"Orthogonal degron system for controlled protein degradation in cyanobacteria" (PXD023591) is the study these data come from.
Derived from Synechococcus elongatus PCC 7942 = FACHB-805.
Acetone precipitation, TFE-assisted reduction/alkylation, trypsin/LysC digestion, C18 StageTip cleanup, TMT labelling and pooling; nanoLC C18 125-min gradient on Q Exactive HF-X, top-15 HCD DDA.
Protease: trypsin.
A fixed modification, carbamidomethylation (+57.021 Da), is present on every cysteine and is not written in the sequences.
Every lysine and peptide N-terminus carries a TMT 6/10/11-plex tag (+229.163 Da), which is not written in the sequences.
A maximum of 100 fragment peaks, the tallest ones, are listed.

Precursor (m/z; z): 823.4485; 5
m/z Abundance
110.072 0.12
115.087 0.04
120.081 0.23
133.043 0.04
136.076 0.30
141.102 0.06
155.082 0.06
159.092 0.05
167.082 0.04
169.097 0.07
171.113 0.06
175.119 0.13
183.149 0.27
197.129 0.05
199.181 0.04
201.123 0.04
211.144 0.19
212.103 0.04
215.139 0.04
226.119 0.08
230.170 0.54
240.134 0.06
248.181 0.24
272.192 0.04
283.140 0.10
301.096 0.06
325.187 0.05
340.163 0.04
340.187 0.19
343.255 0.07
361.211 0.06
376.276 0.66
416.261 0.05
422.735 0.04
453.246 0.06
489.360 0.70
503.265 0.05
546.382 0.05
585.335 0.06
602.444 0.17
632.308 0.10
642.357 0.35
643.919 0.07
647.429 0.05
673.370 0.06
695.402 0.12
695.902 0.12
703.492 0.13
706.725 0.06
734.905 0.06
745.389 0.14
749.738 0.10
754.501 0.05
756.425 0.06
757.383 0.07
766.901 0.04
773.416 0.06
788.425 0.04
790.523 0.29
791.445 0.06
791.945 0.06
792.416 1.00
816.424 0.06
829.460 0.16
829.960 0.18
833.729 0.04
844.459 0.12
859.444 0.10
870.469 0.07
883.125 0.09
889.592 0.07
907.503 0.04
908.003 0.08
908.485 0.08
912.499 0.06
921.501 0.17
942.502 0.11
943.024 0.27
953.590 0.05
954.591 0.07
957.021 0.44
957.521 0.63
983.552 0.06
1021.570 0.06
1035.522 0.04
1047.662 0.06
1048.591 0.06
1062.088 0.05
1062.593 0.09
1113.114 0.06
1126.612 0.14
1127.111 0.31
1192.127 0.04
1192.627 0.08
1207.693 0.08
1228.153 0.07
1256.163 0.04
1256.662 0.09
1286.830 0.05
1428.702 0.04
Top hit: SGEEIVLYLRPGNPSAPIEMAGPANLCGTVSTLLK, confident, 99%
Chemical formula: C176[13C]8H304N44[15N]2O55S2
Calculated mass: 4112.2056 Da
Share of listed intensity explained: 52%
Order taken from the database: S1-E3, L7-R10, P11-N13, P14-S15, P17-I18, A21-G22, P23-L26, G28-T29
Matched peaks:
y1+ 376.276
y2+ 489.360
y3+ 602.444
y4+ 703.492
y5+ 790.523
y6+ 889.592
y8+ 1047.662
y9+ 1207.693
b3+ 503.265
b4+ 632.308
b5+ 745.389
b6+ 844.459
b10++ 695.402
b13++ 829.460
b15++ 921.501
b16++ 957.021
b18++ 1062.088
b19++ 1126.612
b20++ 1192.127
b22++ 1256.163
b15-H2O++ 912.499
internal AGP 226.119
internal PAN 283.140
internal GPAN 340.163
internal PIE 340.187
C(cam) immonium 133.043
Y immonium 136.076
whole tag 230.170
b10++ 13C 695.902
b13++ 13C 829.960
b16++ 13C 957.521
b18++ 13C 1062.593
b19++ 13C 1127.111
b20++ 13C 1192.627
b22++ 13C 1256.662